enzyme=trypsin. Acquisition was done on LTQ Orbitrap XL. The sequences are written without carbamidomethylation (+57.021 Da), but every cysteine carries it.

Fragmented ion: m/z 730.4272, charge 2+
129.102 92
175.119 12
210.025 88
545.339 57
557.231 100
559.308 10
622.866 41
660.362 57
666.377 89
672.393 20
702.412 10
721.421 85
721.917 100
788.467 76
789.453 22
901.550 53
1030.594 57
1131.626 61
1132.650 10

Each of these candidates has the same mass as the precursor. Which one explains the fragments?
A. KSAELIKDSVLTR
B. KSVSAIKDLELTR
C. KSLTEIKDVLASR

Answer: C
Compare the matched b and y ions: 3 for A, 3 for B and 11 for C.

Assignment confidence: 99%
Marked peaks: 175.119 y1 +R, 545.339 y5, 660.362 y6 +D, 788.467 y7 +K, 901.550 y8 +I, 1030.594 y9 +E, 1131.626 y10 +T, 622.866 y11^2 +L, 666.377 y12^2 +S, 559.308 b5, 672.393 b6 +I, 721.421 precursor-H2O^2, 721.917 precursor-NH3^2